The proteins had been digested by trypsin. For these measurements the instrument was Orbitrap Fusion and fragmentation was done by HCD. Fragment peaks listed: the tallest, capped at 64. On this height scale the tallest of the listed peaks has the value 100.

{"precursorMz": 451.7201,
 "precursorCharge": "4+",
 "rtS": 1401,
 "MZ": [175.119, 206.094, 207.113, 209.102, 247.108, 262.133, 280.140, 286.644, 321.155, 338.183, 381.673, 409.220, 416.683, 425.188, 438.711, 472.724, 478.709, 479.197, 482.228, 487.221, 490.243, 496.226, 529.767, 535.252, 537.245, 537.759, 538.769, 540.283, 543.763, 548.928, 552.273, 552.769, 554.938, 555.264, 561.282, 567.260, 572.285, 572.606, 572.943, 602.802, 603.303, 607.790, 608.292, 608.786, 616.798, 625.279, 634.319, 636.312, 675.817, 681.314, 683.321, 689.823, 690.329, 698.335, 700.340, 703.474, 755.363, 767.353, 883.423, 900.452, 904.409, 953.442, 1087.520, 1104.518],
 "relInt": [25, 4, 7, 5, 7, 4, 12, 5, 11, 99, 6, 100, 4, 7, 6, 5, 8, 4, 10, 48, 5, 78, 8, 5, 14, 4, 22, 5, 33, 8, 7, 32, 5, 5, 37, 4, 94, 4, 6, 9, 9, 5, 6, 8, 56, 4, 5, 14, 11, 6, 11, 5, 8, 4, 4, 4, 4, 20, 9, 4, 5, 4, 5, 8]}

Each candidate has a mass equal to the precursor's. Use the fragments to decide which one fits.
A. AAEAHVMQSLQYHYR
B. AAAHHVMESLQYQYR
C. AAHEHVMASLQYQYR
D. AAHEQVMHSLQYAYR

D, i.e. AAHEQVMHSLQYAYR.

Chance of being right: 0.99
Annotated peaks: 175.119 [y1+] | 338.183 [y2+] | 409.220 [y3+] | 572.285 [y4+] | 286.644 [y4++] | 700.340 [y5+] | 900.452 [y7+] | 634.319 [y10++] | 280.140 [b3+] | 537.245 [b5+] | 636.312 [b6+] | 767.353 [b7+] | 904.409 [b8+] | 496.226 [b9++] | 1104.518 [b10+] | 552.769 [b10++] | 616.798 [b11++] | 698.335 [b12++] | 321.155 [y2-NH3+] | 555.264 [y4-NH3+] | 683.321 [y5-NH3+] | 883.423 [y7-NH3+] | 262.133 [b3-H2O+] | 487.221 [b9-H2O++] | 543.763 [b10-H2O++] | 607.790 [b11-H2O++] | 608.292 [b11-NH3++] | 689.823 [b12-NH3++] | 209.102 [internal-AH] | 690.329 [b12-NH3++ iso1]